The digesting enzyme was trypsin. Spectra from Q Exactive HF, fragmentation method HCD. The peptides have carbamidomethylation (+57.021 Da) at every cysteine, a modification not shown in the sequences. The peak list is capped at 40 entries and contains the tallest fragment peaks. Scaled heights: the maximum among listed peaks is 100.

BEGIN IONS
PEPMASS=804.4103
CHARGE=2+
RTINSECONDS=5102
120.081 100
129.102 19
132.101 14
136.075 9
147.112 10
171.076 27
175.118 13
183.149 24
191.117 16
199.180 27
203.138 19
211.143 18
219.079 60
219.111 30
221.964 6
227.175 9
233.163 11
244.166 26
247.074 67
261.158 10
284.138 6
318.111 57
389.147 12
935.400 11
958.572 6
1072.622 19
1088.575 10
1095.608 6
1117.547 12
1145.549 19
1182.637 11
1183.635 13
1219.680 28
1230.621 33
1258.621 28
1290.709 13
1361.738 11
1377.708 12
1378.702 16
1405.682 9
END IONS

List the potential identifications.
- DMAAFNERPIIFAL (99%)

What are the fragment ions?
Imm-F (120.081), y1 (132.101), int. PI-CO (183.149), int. AF-CO (191.117), int. II-CO (199.180), y2 (203.138), int. PI (211.143), a2 (219.079), int. AF (219.111), int. II (227.175), int. IF-CO (233.163), b2 (247.074), int. IF (261.158), b3 (318.111), b4 (389.147), b8 (935.400), y8 (958.572), y9 (1072.622), a10 (1117.547), b10 (1145.549), y10 (1219.680), a11 (1230.621), b11 (1258.621), y11 (1290.709), y12 (1361.738), b12 (1405.682)

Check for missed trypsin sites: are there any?
None were missed.

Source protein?
NADP-dependent malic enzyme (Me1, P06801), residues 393 to 406.

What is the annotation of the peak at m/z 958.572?
The peak at m/z 958.572 belongs to y8, i.e. the last 8 residues (ERPIIFAL), charge 1+.

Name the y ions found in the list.
y1, y2, y8, y9, y10, y11 and y12.